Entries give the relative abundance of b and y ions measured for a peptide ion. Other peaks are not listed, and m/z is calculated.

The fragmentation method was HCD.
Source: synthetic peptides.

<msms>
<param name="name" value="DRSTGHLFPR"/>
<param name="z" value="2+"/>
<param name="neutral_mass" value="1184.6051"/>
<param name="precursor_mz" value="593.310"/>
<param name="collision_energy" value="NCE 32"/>
<mz>175.119 272.135 272.172 327.651 335.195 359.167 363.706 384.193 414.230 419.240 457.746 517.237 532.324 535.796 654.295 669.383 726.405 767.379 827.452 914.448 1011.501</mz>
<int>77 46 109 60 8 12 14 66 10 55 60 10 35 1000 46 33 43 53 40 254 32</int>
<annotation>"y1" "b2" "y2" "b6++" "y5++" "b3" "y6++" "b7++" "y7++" "y3" "y8++" "b5" "y4" "y9++" "b6" "y5" "y6" "b7" "y7" "b8" "b9"</annotation>
</msms>

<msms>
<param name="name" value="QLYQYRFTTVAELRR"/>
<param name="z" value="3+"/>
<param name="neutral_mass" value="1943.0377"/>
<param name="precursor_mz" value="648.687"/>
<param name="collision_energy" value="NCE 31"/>
<mz>166.114 175.119 222.656 242.150 322.696 372.230 405.213 422.754 444.304 546.812 573.347 624.862 644.384 706.394 770.423 851.955 885.470 908.497</mz>
<int>36 1000 586 320 82 134 134 64 82 121 113 55 273 76 216 849 401 155</int>
<annotation>"y2++" "y1" "y3++" "b2" "y5++" "y6++" "b3" "y7++" "y3" "y9++" "y4" "y10++" "y5" "y11++" "y12++" "y13++" "b14++" "y14++"</annotation>
</msms>

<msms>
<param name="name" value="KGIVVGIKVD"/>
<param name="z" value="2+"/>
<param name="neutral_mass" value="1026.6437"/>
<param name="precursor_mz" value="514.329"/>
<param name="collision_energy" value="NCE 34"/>
<mz>134.045 186.124 233.113 299.208 361.208 398.276 447.810 474.292 497.345 531.314 554.366 630.382 667.450 729.451 795.545 842.535 899.556</mz>
<int>162 156 512 403 453 665 417 63 452 271 293 289 1000 201 374 64 220</int>
<annotation>"y1" "b2" "y2" "b3" "y3" "b4" "b9++" "y4" "b5" "y5" "b6" "y6" "b7" "y7" "b8" "y8" "y9"</annotation>
</msms>

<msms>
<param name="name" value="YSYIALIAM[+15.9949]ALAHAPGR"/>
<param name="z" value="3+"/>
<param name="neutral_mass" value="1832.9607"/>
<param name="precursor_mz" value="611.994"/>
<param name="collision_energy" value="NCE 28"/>
<mz>251.103 329.193 396.727 400.230 414.166 470.245 505.764 527.250 537.289 562.306 598.287 608.326 618.848 654.366 710.908 721.410 792.440 792.448 835.956 1010.520</mz>
<int>131 128 30 41 165 58 189 54 92 334 45 62 307 1000 408 40 378 378 187 62</int>
<annotation>"b2" "y3" "y8++" "y4" "b3" "y9++" "y10++" "b4" "y5" "y11++" "b5" "y6" "y12++" "y13++" "y14++" "y7" "y15++" "y8" "y16++" "y10"</annotation>
</msms>

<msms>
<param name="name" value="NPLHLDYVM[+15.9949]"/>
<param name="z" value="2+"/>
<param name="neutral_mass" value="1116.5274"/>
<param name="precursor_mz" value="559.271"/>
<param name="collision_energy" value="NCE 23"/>
<mz>166.053 212.103 265.122 325.187 345.682 427.214 428.185 462.246 476.748 502.250 543.212 575.330 656.296 690.357 793.355 853.420 906.439 952.489 1003.492</mz>
<int>1000 11 202 13 2 42 46 32 39 62 11 40 10 88 18 304 19 831 9</int>
<annotation>"y1" "b2" "y2" "b3" "b6++" "b7++" "y3" "b4" "b8++" "y8++" "y4" "b5" "y5" "b6" "y6" "b7" "y7" "b8" "y8"</annotation>
</msms>

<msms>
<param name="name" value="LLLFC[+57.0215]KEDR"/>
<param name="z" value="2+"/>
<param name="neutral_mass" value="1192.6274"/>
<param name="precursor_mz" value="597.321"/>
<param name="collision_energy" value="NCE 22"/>
<mz>175.119 227.175 290.146 340.259 419.188 427.695 484.237 540.779 547.283 707.314 854.383 904.496 967.467 1019.523</mz>
<int>211 433 236 166 49 183 1000 329 86 292 437 126 426 121</int>
<annotation>"y1" "b2" "y2" "b3" "y3" "y6++" "y7++" "y8++" "y4" "y5" "y6" "b7" "y7" "b8"</annotation>
</msms>

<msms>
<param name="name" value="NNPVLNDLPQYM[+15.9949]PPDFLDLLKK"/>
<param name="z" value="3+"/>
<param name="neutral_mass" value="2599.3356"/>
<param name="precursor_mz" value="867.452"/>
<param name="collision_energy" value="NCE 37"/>
<mz>147.113 229.093 275.208 326.146 388.292 425.214 501.376 538.298 544.821 593.348 616.403 729.487 767.368 860.953 880.452 977.505 991.582 1088.635 1105.564 1185.688 1332.723 1495.786</mz>
<int>142 684 330 245 80 197 205 60 101 323 95 61 58 75 99 75 109 251 693 1000 60 77</int>
<annotation>"y1" "b2" "y2" "b3" "y3" "b4" "y4" "b5" "y9++" "y10++" "y5" "y6" "b7" "y14++" "b8" "b9" "y8" "y9" "b10" "y10" "y11" "y12"</annotation>
</msms>

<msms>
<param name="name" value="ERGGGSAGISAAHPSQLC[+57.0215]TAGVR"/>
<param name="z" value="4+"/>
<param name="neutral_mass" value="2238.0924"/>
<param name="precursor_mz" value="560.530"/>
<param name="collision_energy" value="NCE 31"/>
<mz>175.119 331.209 336.657 402.246 503.294 507.752 544.247 544.779 613.309 615.284 648.828 663.324 672.306 684.346 727.862 732.353 776.408 784.404 785.390 788.895 812.915 1088.552 1151.555</mz>
<int>91 95 77 154 275 66 113 68 104 148 67 280 1000 145 652 278 86 75 91 180 51 411 55</int>
<annotation>"y1" "y3" "b8++" "y4" "y5" "b12++" "b6" "y10++" "y11++" "b7" "y12++" "y6" "b8" "y13++" "y14++" "b16++" "y7" "y15++" "b9" "b17++" "y16++" "y10" "b13"</annotation>
</msms>

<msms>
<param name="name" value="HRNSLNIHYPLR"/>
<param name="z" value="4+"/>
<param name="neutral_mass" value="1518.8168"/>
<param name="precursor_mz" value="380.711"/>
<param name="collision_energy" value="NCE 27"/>
<mz>147.587 175.119 193.132 204.609 248.125 274.663 288.203 294.167 304.667 324.842 343.193 361.688 379.197 385.256 399.735 408.210 411.548 418.230 456.756 461.593 486.760 495.242 513.298 548.319 568.291 608.326 613.836 685.378 722.369 798.462 835.453 912.505</mz>
<int>10 183 83 5 25 54 62 7 26 131 64 666 33 1000 8 10 6 316 34 27 277 6 12 353 20 31 5 42 245 4 273 6</int>
<annotation>"b2++" "y1" "y3++" "b3++" "b4++" "y4++" "y2" "b2" "b5++" "b8+++" "y5++" "b6++" "b9+++" "y3" "y6++" "b3" "b10+++" "b7++" "y7++" "y11+++" "b8++" "b4" "y8++" "y4" "b9++" "b5" "y10++" "y5" "b6" "y6" "b7" "y7"</annotation>
</msms>

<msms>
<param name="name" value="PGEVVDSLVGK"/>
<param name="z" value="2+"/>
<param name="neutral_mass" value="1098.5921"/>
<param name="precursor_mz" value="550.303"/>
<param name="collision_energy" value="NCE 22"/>
<mz>147.113 155.081 204.134 284.124 303.203 383.193 482.261 503.319 597.288 618.346 717.414 816.483 896.472 945.525 1002.547</mz>
<int>283 542 506 728 94 873 375 363 438 607 1000 445 204 278 490</int>
<annotation>"y1" "b2" "y2" "b3" "y3" "b4" "b5" "y5" "b6" "y6" "y7" "y8" "b9" "y9" "y10"</annotation>
</msms>

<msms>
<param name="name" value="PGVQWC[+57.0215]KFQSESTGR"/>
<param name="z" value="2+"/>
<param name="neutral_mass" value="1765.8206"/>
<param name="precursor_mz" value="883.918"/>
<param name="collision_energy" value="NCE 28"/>
<mz>155.081 175.119 254.150 333.188 382.208 420.220 549.263 568.288 636.295 728.318 757.346 764.353 806.880 835.391 856.413 911.422 1003.482 1039.517 1131.540 1199.547 1385.627</mz>
<int>268 150 328 112 859 314 139 334 556 158 467 468 482 502 310 1000 117 633 217 867 923</int>
<annotation>"b2" "y1" "b3" "y3" "b4" "y4" "y5" "b5" "y6" "b6" "y12++" "y7" "y13++" "y14++" "b7" "y8" "b8" "y9" "b9" "y10" "y11"</annotation>
</msms>

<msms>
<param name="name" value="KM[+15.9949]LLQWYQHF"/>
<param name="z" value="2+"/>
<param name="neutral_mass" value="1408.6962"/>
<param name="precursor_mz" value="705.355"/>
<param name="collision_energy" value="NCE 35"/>
<mz>166.086 276.138 303.145 389.222 408.725 431.204 502.306 594.267 622.816 630.364 780.346 816.444 908.405 979.507 1021.489 1107.566 1134.573 1281.609</mz>
<int>211 98 1000 43 10 84 44 139 20 51 93 54 38 38 50 46 62 26</int>
<annotation>"y1" "b2" "y2" "b3" "b6++" "y3" "b4" "y4" "b9++" "b5" "y5" "b6" "y6" "b7" "y7" "b8" "y8" "y9"</annotation>
</msms>